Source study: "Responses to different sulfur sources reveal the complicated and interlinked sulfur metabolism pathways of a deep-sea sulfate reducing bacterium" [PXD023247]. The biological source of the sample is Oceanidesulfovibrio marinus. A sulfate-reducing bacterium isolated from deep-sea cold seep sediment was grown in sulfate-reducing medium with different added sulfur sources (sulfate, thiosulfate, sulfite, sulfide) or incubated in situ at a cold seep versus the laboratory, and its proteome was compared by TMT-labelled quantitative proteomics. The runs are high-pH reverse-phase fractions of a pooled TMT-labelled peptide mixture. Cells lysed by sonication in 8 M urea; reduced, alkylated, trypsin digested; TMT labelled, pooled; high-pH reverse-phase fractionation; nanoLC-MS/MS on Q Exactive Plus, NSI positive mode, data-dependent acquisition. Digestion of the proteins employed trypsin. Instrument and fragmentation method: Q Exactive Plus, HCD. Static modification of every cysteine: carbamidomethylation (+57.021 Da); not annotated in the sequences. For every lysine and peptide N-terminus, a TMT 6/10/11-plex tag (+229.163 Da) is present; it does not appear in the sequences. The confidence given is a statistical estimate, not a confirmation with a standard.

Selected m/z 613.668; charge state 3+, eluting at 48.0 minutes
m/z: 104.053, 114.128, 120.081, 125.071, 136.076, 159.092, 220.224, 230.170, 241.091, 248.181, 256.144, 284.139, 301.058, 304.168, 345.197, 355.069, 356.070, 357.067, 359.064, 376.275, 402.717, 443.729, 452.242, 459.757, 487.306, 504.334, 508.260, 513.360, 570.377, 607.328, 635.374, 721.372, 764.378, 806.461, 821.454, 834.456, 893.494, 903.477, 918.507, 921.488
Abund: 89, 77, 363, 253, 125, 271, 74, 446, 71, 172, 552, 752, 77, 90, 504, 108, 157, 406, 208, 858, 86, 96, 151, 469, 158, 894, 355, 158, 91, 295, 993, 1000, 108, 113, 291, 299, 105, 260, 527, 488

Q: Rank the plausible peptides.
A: N[Deamidated]YVNLSPWMQK
Posterior probability: 99%

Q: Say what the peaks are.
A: 104.053 imm(M) | 136.076 imm(Y) | 159.092 imm(W) | 230.170 cleaved tag | 256.144 int PW-CO | 284.139 int PW | 345.197 b_1 | 376.275 y_1 | 402.717 y_4-NH3++ | 459.757 y_5++ | 487.306 y_2-NH3 | 504.334 y_2 | 508.260 b_2 | 607.328 b_3 | 635.374 y_3 | 721.372 b_4 | 806.461 a_5 | 821.454 y_4 | 834.456 b_5 | 893.494 a_6 | 903.477 b_6-H2O | 918.507 y_5 | 921.488 b_6

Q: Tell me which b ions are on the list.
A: b1, b2, b3, b4, b5 and b6.